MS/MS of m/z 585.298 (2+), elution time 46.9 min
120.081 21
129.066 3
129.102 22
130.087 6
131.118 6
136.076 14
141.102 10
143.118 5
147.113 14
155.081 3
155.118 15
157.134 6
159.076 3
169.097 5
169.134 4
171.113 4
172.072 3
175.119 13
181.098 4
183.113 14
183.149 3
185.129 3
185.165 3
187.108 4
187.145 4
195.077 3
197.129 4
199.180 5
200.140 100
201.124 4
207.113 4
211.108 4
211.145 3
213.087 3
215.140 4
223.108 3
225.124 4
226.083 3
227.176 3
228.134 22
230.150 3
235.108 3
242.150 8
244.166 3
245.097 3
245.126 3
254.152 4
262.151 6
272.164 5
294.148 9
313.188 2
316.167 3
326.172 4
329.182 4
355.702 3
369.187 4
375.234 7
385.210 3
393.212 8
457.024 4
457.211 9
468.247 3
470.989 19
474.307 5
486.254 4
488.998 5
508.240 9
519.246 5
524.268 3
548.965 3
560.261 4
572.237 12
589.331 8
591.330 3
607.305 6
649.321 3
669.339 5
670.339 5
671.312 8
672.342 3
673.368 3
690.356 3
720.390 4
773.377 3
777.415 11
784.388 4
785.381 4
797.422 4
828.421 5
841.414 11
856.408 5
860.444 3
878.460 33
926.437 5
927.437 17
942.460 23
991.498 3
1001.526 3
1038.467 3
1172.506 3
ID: NITGLVDYM[Oxidation]K
Match confidence: 0.99
Modified residues: oxidation on M9; Elemental formula: C51H84N12O17S; Share of listed intensity explained: 47%; Cleavages seen: 8 of 9; From protein: Photosystem II cytochrome c550 (psbV, A0A6B7IKI5); Position in protein: 90-99; Termini: one end was not made by the enzyme; Order not fixed by the main ion series: N1-I2
Matched peaks:
  200.140 a2
  878.460 y8-CH4SO
  942.460 y8
  129.102 y1-H2O
  228.134 b2
  136.076 immonium Y
  147.113 y1
  572.237 y4
  777.415 y7-CH4SO
  841.414 y7
  457.211 y3
  294.148 y2
  508.240 y4-CH4SO
  671.312 y5
  393.212 y3-CH4SO
  130.087 y1-NH3
  607.305 y5-CH4SO
  720.390 y6-CH4SO
  329.182 b3
  784.388 y6
  211.108 b2-NH3
  230.150 y2-CH4SO
  385.210 GLVD internal

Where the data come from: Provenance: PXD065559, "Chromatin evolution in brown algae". Protease for the digest: trypsin. MS/MS fragmentation: HCD.